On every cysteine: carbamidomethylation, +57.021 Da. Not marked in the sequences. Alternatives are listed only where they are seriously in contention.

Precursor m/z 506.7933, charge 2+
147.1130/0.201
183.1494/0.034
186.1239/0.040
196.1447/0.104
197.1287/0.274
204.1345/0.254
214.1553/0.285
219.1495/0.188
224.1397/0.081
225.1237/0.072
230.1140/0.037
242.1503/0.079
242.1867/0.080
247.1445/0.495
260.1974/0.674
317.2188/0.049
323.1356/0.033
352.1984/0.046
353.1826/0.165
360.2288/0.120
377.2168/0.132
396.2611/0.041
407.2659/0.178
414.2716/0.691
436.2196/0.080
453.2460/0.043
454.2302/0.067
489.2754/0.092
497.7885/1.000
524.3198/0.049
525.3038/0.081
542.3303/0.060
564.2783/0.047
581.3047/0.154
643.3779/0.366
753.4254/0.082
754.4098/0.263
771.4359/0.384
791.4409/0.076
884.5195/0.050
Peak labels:
y1 147.11
y2-H2O 186.12
y2 204.13
a2 214.16
b2-H2O 224.14
b2-NH3 225.12
QT internal 230.11
b2 242.15
y3 317.22
b3-H2O 352.20
b3-NH3 353.18
y7-H2O^2 377.22
y4-H2O 396.26
y4 414.27
b4-H2O 453.25
b4-NH3 454.23
prec-H2O^2 497.79
y5-NH3 525.30
y5 542.33
b5-H2O 581.30
y6 643.38
y7-H2O 753.43
y7-NH3 754.41
y7 771.44
b7-H2O 791.44
y8 884.52
ID: QIQTQPLGK [firm]
Calculated mass: 1011.5713 Da; Error: +0.7 ppm; Explained intensity: 66%; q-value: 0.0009; Protein match: mRNA-decapping enzyme 1A (DCP1A, Q9NPI6); Organism: Homo sapiens; Order not shown by the fragments: none

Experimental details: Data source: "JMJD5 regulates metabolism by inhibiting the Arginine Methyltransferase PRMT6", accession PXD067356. The study's record names Homo sapiens and Mus musculus. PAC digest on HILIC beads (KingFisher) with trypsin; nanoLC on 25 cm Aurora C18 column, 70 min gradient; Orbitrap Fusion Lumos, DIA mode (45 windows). Recorded for this sample: genotype: JMJD5 catalytically dead mutant. The proteins had been digested by trypsin. The fragmentation method was HCD, and the measurements were made on Orbitrap Fusion Lumos.